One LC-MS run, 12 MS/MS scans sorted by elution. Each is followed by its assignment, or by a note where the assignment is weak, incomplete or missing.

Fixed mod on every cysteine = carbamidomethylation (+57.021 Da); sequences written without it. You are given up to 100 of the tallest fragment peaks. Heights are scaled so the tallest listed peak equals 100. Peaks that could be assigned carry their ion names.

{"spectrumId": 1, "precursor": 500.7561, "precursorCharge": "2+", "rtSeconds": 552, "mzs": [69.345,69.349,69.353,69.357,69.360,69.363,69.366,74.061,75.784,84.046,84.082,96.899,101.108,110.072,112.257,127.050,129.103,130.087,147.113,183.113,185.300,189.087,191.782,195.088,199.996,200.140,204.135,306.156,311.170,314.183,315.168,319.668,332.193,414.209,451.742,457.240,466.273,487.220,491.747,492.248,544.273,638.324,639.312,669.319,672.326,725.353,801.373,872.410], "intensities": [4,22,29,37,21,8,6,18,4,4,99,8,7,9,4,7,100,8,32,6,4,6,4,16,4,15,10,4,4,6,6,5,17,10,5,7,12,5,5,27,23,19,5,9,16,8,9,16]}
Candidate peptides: no reliable match

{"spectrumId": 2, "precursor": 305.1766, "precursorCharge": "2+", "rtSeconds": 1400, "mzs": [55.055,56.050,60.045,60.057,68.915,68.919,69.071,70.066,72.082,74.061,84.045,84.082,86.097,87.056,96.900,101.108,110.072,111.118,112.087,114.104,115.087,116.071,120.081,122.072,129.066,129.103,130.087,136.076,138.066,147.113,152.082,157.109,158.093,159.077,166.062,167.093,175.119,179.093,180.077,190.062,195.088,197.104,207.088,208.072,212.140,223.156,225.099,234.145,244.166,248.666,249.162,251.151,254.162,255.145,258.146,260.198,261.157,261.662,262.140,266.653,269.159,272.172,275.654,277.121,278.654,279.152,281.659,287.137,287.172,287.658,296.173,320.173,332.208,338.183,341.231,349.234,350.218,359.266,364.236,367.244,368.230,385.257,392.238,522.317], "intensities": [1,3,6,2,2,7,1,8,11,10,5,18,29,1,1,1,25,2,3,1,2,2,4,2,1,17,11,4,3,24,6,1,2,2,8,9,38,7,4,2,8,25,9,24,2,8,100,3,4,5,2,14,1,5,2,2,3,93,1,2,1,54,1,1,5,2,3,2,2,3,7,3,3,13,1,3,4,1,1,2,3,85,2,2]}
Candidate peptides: unknown

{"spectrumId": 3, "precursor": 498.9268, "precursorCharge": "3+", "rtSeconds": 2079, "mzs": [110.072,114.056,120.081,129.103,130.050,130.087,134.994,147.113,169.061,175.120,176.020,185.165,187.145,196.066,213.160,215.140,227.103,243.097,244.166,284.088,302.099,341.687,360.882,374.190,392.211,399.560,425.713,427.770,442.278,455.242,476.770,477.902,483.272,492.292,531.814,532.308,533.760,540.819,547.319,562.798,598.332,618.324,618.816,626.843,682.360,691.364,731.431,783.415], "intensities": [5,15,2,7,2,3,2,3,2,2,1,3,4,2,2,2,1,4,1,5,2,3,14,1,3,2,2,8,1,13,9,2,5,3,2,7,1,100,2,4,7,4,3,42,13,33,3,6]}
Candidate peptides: unassigned

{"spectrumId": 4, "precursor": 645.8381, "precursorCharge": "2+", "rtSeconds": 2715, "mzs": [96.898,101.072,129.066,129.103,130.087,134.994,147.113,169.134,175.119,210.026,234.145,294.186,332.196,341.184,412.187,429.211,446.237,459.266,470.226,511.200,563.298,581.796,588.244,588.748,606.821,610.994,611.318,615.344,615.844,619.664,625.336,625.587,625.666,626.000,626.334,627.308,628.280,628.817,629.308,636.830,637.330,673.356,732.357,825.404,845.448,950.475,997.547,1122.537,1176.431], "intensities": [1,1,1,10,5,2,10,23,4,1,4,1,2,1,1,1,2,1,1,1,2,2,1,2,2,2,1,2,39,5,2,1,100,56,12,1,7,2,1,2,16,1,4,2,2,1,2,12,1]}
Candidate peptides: no peptide assigned

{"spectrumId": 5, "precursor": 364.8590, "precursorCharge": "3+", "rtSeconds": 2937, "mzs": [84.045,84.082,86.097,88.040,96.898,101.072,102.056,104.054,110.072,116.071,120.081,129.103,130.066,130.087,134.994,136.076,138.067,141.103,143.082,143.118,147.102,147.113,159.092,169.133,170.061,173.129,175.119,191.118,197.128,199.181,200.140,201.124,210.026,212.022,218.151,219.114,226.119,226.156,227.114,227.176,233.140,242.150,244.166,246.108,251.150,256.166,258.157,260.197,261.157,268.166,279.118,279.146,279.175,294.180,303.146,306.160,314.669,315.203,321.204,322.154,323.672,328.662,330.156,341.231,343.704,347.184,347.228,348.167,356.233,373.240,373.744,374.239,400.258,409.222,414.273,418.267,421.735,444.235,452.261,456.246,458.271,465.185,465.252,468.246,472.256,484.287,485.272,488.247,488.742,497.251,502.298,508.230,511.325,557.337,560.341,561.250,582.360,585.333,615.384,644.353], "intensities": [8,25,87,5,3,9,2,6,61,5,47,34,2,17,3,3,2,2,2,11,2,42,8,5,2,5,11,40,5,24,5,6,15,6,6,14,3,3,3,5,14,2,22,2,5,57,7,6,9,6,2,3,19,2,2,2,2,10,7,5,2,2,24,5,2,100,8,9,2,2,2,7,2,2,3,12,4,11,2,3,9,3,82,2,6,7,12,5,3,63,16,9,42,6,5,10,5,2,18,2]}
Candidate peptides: no confident match

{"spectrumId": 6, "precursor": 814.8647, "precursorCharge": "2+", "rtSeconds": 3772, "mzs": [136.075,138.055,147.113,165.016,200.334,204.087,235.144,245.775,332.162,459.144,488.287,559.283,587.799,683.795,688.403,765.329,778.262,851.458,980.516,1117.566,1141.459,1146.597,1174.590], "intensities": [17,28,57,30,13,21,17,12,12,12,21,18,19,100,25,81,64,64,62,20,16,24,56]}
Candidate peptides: unknown

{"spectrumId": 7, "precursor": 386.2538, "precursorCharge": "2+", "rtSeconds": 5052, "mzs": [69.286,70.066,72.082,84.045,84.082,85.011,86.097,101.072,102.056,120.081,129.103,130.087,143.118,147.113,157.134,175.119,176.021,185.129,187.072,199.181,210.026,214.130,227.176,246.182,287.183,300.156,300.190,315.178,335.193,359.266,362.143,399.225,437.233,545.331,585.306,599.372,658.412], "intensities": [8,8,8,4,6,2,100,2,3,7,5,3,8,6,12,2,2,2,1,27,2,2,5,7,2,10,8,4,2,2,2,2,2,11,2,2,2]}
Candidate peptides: no confident match

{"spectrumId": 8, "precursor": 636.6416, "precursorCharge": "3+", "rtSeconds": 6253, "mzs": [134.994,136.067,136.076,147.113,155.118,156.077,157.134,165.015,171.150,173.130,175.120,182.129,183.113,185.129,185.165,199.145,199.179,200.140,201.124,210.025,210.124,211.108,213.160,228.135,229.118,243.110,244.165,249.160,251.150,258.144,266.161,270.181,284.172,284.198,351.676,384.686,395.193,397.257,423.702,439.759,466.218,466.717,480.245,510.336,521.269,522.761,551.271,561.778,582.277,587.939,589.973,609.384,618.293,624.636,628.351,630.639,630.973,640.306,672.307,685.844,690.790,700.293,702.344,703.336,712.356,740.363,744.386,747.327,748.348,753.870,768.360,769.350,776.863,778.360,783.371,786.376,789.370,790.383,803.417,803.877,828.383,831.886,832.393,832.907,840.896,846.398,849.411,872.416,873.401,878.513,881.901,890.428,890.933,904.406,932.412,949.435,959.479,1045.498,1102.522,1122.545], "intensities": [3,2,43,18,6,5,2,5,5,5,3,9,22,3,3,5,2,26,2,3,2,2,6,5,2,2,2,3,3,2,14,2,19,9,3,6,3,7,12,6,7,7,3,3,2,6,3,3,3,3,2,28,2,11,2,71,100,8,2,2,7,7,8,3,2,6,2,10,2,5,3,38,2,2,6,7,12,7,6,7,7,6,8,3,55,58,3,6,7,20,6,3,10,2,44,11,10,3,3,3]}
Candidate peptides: not identified

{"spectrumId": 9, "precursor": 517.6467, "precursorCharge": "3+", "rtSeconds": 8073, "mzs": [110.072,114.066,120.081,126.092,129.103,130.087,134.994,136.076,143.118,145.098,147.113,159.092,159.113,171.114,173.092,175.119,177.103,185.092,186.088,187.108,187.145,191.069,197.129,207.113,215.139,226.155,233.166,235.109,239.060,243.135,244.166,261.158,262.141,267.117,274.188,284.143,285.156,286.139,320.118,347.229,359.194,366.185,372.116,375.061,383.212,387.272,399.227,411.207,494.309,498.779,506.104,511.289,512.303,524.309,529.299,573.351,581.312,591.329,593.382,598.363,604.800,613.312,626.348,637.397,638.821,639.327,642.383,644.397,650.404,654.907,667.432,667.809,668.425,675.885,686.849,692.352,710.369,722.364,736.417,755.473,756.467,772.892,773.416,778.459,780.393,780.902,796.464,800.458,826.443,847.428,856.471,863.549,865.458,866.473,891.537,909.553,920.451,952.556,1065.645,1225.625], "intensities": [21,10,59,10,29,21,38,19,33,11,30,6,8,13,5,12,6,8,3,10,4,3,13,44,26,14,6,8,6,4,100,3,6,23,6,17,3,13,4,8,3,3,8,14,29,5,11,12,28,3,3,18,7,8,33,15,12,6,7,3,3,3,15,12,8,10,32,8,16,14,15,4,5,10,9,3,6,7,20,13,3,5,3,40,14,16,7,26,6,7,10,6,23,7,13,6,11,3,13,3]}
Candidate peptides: not identified

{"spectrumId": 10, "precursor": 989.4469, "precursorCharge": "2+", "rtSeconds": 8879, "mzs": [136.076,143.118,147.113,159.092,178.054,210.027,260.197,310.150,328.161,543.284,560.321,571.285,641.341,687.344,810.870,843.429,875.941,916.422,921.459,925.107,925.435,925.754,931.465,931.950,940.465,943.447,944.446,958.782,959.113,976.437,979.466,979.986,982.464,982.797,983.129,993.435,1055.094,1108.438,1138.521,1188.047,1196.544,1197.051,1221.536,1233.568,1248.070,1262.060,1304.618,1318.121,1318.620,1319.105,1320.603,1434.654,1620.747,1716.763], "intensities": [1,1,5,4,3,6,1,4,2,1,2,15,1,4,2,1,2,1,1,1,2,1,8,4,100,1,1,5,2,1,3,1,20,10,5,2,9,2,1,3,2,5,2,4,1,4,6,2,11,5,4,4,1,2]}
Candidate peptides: none found

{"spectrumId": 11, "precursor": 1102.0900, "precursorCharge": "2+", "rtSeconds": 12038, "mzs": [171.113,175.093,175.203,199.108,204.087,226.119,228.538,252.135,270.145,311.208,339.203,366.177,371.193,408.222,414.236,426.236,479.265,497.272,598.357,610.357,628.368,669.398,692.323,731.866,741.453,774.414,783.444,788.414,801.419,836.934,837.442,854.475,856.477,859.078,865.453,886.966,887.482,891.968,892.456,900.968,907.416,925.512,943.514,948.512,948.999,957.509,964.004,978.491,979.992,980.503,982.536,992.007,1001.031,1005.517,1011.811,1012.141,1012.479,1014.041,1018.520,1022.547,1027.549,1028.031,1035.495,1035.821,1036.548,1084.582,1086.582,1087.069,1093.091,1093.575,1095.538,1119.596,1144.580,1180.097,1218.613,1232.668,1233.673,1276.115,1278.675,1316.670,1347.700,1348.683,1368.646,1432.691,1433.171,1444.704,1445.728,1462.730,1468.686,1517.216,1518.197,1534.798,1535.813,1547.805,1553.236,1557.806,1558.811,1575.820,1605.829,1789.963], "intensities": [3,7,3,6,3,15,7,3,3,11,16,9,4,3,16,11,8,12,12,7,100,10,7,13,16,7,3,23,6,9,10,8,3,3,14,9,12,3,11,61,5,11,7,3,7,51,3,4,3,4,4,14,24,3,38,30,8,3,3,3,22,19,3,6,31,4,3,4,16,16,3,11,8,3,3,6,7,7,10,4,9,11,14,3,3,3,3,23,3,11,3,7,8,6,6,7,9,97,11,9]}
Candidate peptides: no confident match

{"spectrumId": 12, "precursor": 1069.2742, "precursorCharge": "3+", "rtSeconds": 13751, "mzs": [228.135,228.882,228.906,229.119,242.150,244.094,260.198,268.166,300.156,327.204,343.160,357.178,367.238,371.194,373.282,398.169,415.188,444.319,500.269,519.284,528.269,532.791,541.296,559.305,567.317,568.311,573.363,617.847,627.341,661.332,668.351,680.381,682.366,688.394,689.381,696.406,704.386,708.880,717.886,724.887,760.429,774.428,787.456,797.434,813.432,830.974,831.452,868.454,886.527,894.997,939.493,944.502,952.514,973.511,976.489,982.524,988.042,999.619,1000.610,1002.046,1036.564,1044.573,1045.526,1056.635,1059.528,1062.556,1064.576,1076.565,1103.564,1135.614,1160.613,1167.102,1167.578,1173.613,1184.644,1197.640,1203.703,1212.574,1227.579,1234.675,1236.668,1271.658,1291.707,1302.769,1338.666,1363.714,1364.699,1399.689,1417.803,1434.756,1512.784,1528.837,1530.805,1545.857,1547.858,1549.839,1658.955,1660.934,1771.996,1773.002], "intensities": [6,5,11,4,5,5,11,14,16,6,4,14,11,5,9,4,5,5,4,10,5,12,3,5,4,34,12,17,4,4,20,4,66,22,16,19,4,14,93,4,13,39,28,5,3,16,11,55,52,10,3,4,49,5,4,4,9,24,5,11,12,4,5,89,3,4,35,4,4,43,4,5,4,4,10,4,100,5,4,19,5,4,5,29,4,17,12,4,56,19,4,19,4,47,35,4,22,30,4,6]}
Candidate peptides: no confident match

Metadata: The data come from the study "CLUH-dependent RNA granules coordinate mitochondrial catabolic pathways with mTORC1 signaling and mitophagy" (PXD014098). Origin (species): Mus musculus. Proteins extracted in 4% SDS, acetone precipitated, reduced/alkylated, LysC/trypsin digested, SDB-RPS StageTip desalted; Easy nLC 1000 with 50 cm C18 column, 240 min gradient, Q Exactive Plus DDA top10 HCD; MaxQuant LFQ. Recorded for this sample: material: primary hepatocytes; genotype: liver-specific Cluh knockout. Cleavage enzyme: trypsin. Ions fragmented via HCD.